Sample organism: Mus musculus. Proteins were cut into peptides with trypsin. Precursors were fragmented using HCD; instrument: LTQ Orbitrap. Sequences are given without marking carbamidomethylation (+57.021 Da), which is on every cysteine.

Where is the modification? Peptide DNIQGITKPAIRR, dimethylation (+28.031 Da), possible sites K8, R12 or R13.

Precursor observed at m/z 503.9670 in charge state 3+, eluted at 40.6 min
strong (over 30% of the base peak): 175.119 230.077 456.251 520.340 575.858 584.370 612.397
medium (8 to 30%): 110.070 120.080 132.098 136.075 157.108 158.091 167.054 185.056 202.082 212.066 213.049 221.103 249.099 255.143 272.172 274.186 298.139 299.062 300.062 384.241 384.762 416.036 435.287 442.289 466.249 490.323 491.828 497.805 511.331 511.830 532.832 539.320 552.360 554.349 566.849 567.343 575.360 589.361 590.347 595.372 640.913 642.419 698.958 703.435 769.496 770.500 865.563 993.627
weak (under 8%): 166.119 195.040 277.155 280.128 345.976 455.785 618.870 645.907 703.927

Judged by b11²⁺ at 590.347 and y5 at 612.397, the fit is to K8 and not to R12. The fragment evidence, y1 at 175.119, b11²⁺ at 590.347 and y5 at 612.397, agrees with K8 but not with R13. Site = K8; peptide = DNIQGITK(me2)PAIRR.

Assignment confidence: high
Peak assignments:
157.108 → y1-H2O
158.091 → y1-NH3
175.119 → y1
202.082 → a2
212.066 → b2-H2O
213.049 → b2-NH3
230.077 → b2
384.762 → y6²⁺
435.287 → y7²⁺
491.828 → y8²⁺
511.331 → y9-H2O²⁺
511.830 → y9-NH3²⁺
520.340 → y9²⁺
575.360 → y10-H2O²⁺
575.858 → y10-NH3²⁺
584.370 → y10²⁺
590.347 → b11²⁺
595.372 → y5-NH3
612.397 → y5
640.913 → y11²⁺